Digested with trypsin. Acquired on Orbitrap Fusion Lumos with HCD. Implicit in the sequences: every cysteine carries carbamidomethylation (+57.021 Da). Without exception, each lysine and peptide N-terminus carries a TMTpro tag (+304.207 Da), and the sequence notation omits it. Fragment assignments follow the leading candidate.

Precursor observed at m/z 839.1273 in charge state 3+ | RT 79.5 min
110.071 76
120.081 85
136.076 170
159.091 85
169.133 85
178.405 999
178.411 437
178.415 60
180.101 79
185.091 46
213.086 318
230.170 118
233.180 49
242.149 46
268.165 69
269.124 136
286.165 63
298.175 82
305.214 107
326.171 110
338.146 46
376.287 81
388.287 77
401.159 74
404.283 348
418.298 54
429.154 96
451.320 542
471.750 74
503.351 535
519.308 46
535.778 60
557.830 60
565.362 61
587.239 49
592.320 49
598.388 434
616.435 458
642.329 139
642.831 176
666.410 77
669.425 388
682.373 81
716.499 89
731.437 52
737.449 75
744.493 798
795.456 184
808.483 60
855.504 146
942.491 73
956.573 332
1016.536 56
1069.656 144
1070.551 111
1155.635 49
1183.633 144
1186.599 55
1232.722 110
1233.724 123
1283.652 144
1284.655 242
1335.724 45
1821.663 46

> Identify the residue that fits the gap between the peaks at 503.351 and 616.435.
Delta = 113.084; match: leucine or isoleucine (L/I) (residue mass 113.084).

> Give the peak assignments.
451.320: y1
598.388: y2
669.425: y3
855.504: y4
1186.599: y7
1283.652: y8
642.329: y8^2+
404.283: b1
503.351: b2
616.435: b3
744.493: b4
956.573: b6
1069.656: b7
1232.722: b8
376.287: a1
716.499: a4
185.091: internal-PD-28
213.086: internal-PD
242.149: internal-IQ
269.124: internal-PGN
326.171: internal-PDI
429.154: internal-PGNC
120.081: imm. F
136.076: imm. Y
159.091: imm. W
305.214: intact tag
642.831: y8^2+ isotope
1233.724: b8 isotope

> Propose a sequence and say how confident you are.
VVIQPDIYPGNCWAFK (near certain, 99%)
Likely also present: VDYLM[+15.9949]QLPVAMEAATNK, 3+, precursor 840.12. Ions: b2 519.308, y2 565.362, y3 666.410, b3 682.373, y4 737.449, b4 795.456, y5 808.483, b5 942.491, b6 1070.551, b7 1183.633, y10 1335.724